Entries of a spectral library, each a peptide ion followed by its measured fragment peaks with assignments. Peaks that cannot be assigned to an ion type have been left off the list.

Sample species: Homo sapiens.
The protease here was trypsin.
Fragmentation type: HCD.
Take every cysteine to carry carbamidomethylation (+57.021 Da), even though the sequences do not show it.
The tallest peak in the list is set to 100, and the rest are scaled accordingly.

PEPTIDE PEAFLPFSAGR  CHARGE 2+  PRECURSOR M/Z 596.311
102.056, 2% (Imm-E)
120.081, 14% (Imm-F)
158.093, 2% (y(1)-NH3)
175.119, 8% (y(1))
199.108, 28% (a(2))
211.144, 2% (int LP)
217.134, 1% (int PF-CO)
219.114, 3% (int AF)
227.103, 38% (b(2))
245.130, 3% (int PF)
270.144, 1% (a(3))
298.140, 38% (b(3))
317.670, 2% (y(6)++)
332.198, 1% (int AFL)
348.155, 4% (int EAF)
390.209, 3% (y(4))
417.213, 14% (a(4))
445.208, 20% (b(4))
530.298, 16% (a(5))
537.279, 4% (y(5))
558.296, 4% (b(5))
587.302, 2% (precursor-H2O++)
617.310, 4% (y(6)-NH3)
634.331, 100% (y(6))
747.415, 24% (y(7))
894.485, 19% (y(8))
965.520, 40% (y(9))
1076.554, 2% (y(10)-H2O)
1094.563, 15% (y(10))
Match confidence: confident, 99%

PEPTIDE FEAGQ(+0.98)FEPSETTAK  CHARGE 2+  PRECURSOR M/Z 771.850
120.081, 55% (Imm-F)
129.102, 25% (y(1)-H2O)
130.086, 12% (y(1)-NH3)
147.113, 23% (y(1))
173.092, 9% (int TA)
187.071, 12% (int GQ(+0.98))
201.123, 11% (y(2)-NH3)
249.123, 67% (a(2))
258.108, 14% (int EAG)
277.118, 69% (b(2))
348.155, 14% (b(3))
534.217, 5% (b(5))
733.372, 100% (y(7))
844.402, 15% (y(8)-H2O)
862.415, 25% (y(8))
1009.485, 48% (y(9))
1138.523, 5% (y(10))
1195.548, 26% (y(11))
1266.583, 36% (y(12))
Match confidence: confident, 99%